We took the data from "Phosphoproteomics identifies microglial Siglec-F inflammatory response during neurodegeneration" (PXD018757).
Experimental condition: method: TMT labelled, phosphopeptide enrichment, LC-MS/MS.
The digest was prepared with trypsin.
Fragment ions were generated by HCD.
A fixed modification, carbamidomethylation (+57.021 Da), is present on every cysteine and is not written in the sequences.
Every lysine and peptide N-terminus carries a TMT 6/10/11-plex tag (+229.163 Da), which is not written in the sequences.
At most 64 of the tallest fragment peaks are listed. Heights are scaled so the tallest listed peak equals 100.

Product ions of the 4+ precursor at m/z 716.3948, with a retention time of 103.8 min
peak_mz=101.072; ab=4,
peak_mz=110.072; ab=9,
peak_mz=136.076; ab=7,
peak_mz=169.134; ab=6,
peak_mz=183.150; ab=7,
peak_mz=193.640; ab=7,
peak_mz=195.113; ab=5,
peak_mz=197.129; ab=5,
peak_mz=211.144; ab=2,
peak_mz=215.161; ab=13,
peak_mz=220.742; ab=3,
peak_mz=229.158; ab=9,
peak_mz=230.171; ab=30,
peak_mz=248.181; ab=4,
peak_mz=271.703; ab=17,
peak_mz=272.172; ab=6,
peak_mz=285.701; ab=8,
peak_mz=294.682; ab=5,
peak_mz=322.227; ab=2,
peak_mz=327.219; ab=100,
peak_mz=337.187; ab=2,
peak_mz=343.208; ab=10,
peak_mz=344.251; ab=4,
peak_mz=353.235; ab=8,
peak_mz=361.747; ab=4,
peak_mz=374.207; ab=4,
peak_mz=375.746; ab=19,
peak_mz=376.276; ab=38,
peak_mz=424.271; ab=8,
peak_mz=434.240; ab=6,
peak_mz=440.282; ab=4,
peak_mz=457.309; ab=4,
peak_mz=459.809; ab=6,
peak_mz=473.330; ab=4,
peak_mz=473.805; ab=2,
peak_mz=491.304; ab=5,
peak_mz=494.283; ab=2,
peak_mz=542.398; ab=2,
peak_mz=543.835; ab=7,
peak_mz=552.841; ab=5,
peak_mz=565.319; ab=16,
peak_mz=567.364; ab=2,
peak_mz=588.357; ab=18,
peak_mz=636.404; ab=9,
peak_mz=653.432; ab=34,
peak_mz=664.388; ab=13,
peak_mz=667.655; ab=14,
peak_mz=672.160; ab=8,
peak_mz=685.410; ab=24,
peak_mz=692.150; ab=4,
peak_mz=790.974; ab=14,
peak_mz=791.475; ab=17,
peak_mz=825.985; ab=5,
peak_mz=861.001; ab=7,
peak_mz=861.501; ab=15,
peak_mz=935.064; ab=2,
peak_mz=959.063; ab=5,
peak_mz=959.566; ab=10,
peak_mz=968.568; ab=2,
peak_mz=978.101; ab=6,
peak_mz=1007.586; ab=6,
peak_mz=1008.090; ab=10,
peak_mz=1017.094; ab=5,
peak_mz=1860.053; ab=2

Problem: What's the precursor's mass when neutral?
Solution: M = (m/z − 1.00728) × 4 = 2861.550 Da.

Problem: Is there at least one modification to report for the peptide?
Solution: Yes. Modification entry: phosphorylation on T4 and phosphorylation on S9.

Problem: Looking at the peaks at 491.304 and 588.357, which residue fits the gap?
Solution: For a gap of 97.053, the match is proline (P), with residue mass 97.053.

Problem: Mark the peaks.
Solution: 136.076 -> Y immonium, 169.134 -> internal PV-CO, 183.150 -> internal PL-CO, 193.640 -> b1^2, 195.113 -> internal PP, 197.129 -> internal PV, 211.144 -> internal PL, 229.158 -> b2^2, 230.171 -> cleaved tag, 285.701 -> b3^2, 294.682 -> y3^2, 327.219 -> b4-H3PO4^2, 343.208 -> y4^2, 374.207 -> internal PLY, 375.746 -> b5-H3PO4^2, 376.276 -> y1, 424.271 -> b6-H3PO4^2, 440.282 -> b2-NH3, 457.309 -> b2, 473.805 -> b7-H3PO4^2, 491.304 -> y2, 542.398 -> a3, 588.357 -> y3, 653.432 -> b4-H3PO4, 685.410 -> y4, 790.974 -> y12^2, 791.475 -> y12^2 13C, 861.001 -> y14-H3PO4^2, 861.501 -> y14-H3PO4^2 13C, 959.063 -> y16-H3PO4^2, 959.566 -> y16-H3PO4^2 13C, 1007.586 -> y17-H3PO4^2, 1008.090 -> y17-H3PO4^2 13C

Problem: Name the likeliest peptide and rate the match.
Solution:
1. RAIT[+79.9663]PPVAS[+79.9663]PVGRPLYLPPDK: 0.98

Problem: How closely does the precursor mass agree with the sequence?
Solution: Compared with the calculated m/z (716.3917), the error amounts to +4.4 ppm.

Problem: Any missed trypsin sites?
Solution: 1 left uncut: after R1.